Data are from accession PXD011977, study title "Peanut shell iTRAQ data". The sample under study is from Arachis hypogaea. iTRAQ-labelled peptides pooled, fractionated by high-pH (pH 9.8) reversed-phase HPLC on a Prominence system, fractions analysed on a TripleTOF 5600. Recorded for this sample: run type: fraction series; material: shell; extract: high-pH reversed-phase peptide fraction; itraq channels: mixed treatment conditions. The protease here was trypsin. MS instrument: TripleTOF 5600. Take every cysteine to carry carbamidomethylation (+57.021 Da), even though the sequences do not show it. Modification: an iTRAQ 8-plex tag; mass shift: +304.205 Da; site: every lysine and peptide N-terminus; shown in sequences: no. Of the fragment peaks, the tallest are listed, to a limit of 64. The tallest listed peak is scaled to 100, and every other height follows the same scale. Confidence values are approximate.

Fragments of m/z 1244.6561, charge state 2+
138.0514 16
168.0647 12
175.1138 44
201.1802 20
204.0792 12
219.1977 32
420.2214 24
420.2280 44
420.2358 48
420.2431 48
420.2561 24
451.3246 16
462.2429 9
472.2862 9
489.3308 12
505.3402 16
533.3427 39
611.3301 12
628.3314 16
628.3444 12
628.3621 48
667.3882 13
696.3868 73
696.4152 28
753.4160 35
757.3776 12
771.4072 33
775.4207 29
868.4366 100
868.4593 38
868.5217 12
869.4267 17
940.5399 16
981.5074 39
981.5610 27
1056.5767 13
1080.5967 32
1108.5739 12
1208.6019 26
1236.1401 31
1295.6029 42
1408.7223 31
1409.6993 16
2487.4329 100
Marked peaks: y6 at 628.3444, y7 +F at 775.4207, y13 at 1295.6029, b1 +D at 420.2431, b3 +LY at 696.3868, b4 +G at 753.4160, b5 +N(+0.98) at 868.4366, b6 +I at 981.5074, b7 +V at 1080.5967, parent-NH3++ at 1236.1401
Call: DLYGN(+0.98)IVLSGGSTMFPGIADR, 0.90
Modified residues: deamidation on N5
Chemical formula: C103[13C]7H174N27[15N]O35S
Calculated mass: 2487.2622 Da
Mass error: +14.2 ppm
Intensity explained: 34%
Bonds covered: 9 of 20
Measured neutral mass: 2487.298 Da
Stretches of unproven order: L2-Y3, S9-M14, P16-R21